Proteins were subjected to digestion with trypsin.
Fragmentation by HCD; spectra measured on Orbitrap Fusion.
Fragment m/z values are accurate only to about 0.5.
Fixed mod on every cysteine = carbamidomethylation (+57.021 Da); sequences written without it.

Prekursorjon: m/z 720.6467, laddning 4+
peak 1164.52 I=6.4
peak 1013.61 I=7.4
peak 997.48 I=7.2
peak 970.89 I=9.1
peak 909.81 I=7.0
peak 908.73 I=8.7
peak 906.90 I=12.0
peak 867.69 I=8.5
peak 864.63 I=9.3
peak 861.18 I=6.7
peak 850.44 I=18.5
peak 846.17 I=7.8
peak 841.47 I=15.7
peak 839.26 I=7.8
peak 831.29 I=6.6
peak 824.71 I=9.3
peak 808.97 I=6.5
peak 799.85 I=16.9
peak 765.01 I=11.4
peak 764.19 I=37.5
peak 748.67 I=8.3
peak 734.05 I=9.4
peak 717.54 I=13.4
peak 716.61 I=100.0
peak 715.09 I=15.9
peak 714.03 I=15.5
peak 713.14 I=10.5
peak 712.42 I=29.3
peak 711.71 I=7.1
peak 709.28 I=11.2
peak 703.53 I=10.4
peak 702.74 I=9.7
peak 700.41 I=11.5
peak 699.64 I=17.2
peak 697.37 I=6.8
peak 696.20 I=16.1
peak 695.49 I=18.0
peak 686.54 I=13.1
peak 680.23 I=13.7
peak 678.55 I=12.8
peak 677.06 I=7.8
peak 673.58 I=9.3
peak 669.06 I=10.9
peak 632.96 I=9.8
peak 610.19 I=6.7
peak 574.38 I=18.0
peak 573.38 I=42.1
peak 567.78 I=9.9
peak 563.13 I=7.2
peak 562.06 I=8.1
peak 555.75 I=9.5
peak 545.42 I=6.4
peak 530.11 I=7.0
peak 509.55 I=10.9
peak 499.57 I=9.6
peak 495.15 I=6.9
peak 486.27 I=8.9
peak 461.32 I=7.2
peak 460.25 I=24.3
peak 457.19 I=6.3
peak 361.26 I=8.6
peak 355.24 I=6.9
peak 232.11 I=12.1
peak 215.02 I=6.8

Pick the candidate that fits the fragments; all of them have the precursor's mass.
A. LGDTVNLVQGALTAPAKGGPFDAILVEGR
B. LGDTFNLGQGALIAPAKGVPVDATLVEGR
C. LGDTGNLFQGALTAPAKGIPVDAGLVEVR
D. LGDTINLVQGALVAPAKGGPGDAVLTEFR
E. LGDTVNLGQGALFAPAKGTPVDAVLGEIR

Option A.

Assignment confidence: very high, 98%
Peaks accounted for:
- y2+, 232.11
- y3+, 361.26
- y4+, 460.25
- y5+, 573.38
- y6+, 686.54
- y15++, 764.19
- y16++, 799.85
- y17++, 850.44
- y18++, 906.90
- y20++, 970.89
- b5+, 486.27
- b10+, 997.48
- b12-NH3+, 1164.52
- y4+ 13C, 461.32
- y5+ 13C, 574.38